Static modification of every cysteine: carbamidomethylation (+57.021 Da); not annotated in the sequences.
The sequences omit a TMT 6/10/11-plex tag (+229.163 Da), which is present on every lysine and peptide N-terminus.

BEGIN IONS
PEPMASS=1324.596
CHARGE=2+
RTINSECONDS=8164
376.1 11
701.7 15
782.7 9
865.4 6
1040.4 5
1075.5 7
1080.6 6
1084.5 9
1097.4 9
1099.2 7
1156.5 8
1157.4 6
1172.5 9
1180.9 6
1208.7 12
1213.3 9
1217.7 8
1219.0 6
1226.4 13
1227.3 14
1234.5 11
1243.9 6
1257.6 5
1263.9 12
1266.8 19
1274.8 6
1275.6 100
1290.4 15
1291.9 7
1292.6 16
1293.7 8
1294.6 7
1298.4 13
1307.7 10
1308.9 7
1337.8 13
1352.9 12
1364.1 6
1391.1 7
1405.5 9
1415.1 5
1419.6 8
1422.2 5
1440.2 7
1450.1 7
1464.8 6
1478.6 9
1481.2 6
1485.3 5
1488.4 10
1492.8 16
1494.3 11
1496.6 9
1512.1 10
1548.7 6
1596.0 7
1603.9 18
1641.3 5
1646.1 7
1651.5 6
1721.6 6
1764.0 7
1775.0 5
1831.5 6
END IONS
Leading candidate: ASLS(ph)PM(ox)DEPVPDSES(ph)PVEK
Probability: 65%
Lower-ranked matches: AS(ph)LSPM(ox)DEPVPDSES(ph)PVEK [15%]; ASLS(ph)PM(ox)DEPVPDS(ph)ESPVEK [5%]
Too few site-determining ions to place the modification firmly.
Observed mass: 2647.177 Da
Explained peaks under the best match: 376.1 (y1) | 701.7 (y4) | 1084.5 (y7) | 1492.8 (y11) | 1156.5 (b8) | 1352.9 (b10) | 1603.9 (y12-H2O) | 1275.6 (parent-H3PO4++) | 1157.4 (b8 iso1)

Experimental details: Sample species: Mus musculus. The study asks how striatal RasGRP1 contributes to L-DOPA-induced dyskinesia in a 6-hydroxydopamine lesioned mouse model of Parkinson disease. Striatum from wild type and RasGRP1 knockout mice treated with L-DOPA was analysed by TMT-labelled phosphoproteomics, with both genotypes multiplexed in each plex. Recorded for this sample: material: striatum; treatment: L-DOPA; extract: phosphopeptide enrichment (Fe-NTA). Peptides were generated by digestion with trypsin. Acquisition: CID on Orbitrap Fusion. MS2 resolution: low (0.5 m/z tolerance).